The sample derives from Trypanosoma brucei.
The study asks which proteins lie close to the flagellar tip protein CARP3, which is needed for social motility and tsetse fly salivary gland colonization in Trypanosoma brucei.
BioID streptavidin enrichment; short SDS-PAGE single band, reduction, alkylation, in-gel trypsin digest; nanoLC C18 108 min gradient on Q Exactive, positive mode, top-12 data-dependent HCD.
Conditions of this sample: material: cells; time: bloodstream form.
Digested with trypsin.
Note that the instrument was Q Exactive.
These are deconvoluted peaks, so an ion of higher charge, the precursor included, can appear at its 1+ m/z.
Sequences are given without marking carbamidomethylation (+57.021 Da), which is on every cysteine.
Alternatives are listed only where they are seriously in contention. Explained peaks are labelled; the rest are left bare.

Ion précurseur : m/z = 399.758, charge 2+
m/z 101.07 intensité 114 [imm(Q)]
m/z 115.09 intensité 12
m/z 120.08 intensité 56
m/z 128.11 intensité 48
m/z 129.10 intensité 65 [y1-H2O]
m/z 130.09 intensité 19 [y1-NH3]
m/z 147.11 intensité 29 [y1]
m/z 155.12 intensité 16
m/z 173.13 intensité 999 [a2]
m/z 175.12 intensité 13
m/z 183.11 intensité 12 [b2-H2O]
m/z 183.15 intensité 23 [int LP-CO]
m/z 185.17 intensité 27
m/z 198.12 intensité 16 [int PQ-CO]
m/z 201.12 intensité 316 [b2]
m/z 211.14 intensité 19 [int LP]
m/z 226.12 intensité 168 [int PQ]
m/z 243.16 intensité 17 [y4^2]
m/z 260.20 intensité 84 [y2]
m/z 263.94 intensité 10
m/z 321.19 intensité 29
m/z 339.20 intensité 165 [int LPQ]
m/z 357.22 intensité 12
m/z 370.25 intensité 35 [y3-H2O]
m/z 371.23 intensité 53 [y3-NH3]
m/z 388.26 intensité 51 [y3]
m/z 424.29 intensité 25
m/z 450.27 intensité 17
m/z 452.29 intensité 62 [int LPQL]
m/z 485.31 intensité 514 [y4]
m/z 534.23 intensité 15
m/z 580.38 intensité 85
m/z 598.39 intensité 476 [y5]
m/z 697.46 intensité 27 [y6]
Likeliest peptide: TVLPQLK (0.99)
Share of listed intensity explained: 90%
Backbone bonds with an ion: 6 of 6
Observed mass: 797.501 Da
Residues the ladder does not order: none